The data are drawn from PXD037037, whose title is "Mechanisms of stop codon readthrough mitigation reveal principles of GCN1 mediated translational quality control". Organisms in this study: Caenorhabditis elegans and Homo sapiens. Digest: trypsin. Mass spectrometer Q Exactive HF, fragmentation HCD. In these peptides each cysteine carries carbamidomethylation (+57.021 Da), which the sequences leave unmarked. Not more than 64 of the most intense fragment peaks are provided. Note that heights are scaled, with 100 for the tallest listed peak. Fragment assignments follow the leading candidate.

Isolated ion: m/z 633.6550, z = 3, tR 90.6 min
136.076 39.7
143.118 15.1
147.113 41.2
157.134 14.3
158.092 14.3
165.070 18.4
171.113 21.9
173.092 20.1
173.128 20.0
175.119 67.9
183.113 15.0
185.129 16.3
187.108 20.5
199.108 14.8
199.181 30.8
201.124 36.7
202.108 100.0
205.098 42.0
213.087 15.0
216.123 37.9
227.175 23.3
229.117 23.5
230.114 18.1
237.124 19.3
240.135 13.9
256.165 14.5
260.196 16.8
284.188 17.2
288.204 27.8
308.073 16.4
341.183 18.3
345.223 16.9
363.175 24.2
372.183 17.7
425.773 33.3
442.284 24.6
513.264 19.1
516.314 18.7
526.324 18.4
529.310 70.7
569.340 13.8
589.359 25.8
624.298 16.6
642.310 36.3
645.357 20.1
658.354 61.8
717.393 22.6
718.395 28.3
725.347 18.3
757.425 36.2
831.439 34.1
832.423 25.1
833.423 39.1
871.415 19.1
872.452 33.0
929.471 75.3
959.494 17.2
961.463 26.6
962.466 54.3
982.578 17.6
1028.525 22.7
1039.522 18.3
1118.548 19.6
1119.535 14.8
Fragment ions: y1-NH3 (158.092); a2 (171.113); y1 (175.119); b2 (199.108); internal-PAA (240.135); y2 (288.204); b4 (341.183); b6 (513.264); y5 (529.310); b7-H2O (624.298); b7 (642.310); y6 (658.354); b8-H2O (725.347); y7 (757.425); b9 (871.415); y8 (872.452); y9 (929.471)
Match: TPAATAETQVGDVESGPLR
Certainty: very strong
Other possibilities: nothing close
Modified residues: none | Precursor mass error: +2.6 ppm | Bond coverage: 12 of 18 | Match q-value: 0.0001 | Source protein: TLC domain-containing protein fld-1 (fld-1, G5EF48) | Organism: Caenorhabditis elegans | Order not shown by the fragments: T1-P2, T5-A6, T8-Q9, S15-P17